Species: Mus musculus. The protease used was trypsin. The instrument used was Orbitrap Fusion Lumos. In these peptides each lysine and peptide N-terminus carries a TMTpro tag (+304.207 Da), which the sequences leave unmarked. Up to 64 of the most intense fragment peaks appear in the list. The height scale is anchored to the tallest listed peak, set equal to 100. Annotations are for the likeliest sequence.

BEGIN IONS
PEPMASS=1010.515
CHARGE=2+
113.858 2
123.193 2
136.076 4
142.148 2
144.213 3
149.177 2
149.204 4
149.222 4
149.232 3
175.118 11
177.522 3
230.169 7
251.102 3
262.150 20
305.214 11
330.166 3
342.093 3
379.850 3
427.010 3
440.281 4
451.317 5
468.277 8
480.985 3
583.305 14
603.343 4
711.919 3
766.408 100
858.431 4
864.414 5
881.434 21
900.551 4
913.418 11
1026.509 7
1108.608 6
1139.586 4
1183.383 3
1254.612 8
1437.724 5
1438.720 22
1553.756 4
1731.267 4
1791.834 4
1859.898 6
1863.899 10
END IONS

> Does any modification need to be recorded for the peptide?
Yes, record deamidation on N9.

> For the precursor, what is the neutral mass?
2019.015 Da, where the mass equals 2 times (m/z − 1.00728).

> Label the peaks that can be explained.
| m/z | ion |
|---|---|
| 136.076 | imm. Y |
| 175.118 | y1 |
| 262.150 | y2 |
| 305.214 | intact tag |
| 330.166 | internal SEI |
| 440.281 | a1 |
| 468.277 | b1 |
| 583.305 | b2 |
| 603.343 | y5 |
| 766.408 | y6 |
| 864.414 | y7-NH3 |
| 881.434 | y7 |
| 913.418 | b6 |
| 1026.509 | b7 |
| 1139.586 | b8 |
| 1254.612 | b9 |
| 1437.724 | y13 |

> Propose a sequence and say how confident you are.
1) YDGGSEIIN[+0.9840]YVLESR (0.99)

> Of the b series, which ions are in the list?
b1, b2, b6, b7, b8 and b9.

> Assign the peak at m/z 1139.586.
The ion observed at m/z 1139.586 is b8. It represents the first 8 residues (YDGGSEII), charge 1+.

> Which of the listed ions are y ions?
y1, y2, y5, y6, y7 and y13.